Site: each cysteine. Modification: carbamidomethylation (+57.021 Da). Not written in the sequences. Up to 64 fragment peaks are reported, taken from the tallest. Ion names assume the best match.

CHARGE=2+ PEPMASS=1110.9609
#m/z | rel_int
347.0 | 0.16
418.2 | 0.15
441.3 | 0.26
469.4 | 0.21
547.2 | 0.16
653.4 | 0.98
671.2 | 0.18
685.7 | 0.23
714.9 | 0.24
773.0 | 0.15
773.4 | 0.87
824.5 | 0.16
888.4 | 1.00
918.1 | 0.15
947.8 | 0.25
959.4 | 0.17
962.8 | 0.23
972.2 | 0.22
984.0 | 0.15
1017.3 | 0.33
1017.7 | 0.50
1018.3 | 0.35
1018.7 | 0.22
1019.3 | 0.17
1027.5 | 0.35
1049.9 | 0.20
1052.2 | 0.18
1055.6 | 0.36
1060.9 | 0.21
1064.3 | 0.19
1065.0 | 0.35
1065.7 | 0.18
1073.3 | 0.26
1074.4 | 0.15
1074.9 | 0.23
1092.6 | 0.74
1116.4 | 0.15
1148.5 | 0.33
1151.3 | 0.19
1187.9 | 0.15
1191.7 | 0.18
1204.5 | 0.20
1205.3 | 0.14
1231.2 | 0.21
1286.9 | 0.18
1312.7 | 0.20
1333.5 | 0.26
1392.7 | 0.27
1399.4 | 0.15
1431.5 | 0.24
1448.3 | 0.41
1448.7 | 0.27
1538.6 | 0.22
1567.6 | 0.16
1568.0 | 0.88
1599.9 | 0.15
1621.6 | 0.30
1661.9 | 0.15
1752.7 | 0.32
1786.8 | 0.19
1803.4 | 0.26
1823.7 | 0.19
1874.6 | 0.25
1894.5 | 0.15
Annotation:
347.0  y3 +EAK
418.2  y4 +A
547.2  y5 +E
773.4  y7 +PE
888.4  y8 +D
1017.7  y9 +E
1148.5  y10 +M
1392.7  y12 +DE
1621.6  y14 +ND
1752.7  y15 +M
1823.7  y16 +A
469.4  b6
1073.3  b11
1204.5  b12 +M
1333.5  b13 +E
1448.7  b14 +D
1874.6  b18
1431.5  b14-NH3
1786.8  b17-NH3
441.3  a6
1074.4  b11 isotope
1205.3  b12 isotope
Ranking:
1. AALAAAMNDDEMEDPEEAEAK, 0.99
Calculated monoisotopic mass: 2219.9198 Da
Precursor mass error: -5.7 ppm
Cleavages seen: 11 of 20
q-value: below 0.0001
Stretches of unproven order: A1-A5, N8-D9, D10-E11, P15-E16, E19-K21

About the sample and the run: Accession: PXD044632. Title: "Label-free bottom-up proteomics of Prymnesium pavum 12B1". The sample is from Prymnesium parvum. The sample: strain: 12B1; material: lyophilized cell pellet; extract: tryptic peptides (urea/SDS lysate). The protease used was trypsin. Peptides were fragmented with CID and the spectra were recorded on Orbitrap Fusion. Fragment masses are of low resolution, good to about 0.5 m/z.